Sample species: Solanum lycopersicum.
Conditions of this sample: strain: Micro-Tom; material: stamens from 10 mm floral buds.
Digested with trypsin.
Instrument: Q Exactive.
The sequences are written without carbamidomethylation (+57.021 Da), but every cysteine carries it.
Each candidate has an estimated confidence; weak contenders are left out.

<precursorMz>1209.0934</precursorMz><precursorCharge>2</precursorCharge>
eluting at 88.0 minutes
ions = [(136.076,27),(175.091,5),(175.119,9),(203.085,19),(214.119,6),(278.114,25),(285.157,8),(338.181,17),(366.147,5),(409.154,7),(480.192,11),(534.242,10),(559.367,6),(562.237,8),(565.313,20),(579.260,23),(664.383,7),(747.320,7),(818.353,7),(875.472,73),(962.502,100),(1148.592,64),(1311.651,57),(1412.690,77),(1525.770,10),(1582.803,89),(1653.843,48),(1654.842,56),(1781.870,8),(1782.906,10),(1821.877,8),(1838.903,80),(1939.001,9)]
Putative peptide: AMYNVGQAGLTYWSPNVNIYR (0.99)
Modifications: none
Molecular formula: C110H161N29O31S
Monoisotopic mass: 2416.1634 Da
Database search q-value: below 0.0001
Observed mass: 2416.172 Da
Order taken from the database: A1-M2, P15-N16, N18-I19
Ions assigned: 962.50 [y8], 1582.80 [y13], 1838.90 [y16], 1412.69 [y11], 875.47 [y7], 1148.59 [y9], 1311.65 [y10], 1654.84 [y14+i], 1653.84 [y14], 136.08 [imm(Y)], 278.11 [int YN], 579.26 [b5], 565.31 [y4], 203.09 [b2], 338.18 [y2], 480.19 [b4], 1525.77 [y12], 175.12 [y1], 285.16 [int VGQ], 1821.88 [y16-17], 1781.87 [y15], 562.24 [b5-17], 664.38 [y5], 747.32 [b7-17], 818.35 [b8-17], 409.15 [int MYN], 214.12 [int NV], 366.15 [b3], 175.09 [a2]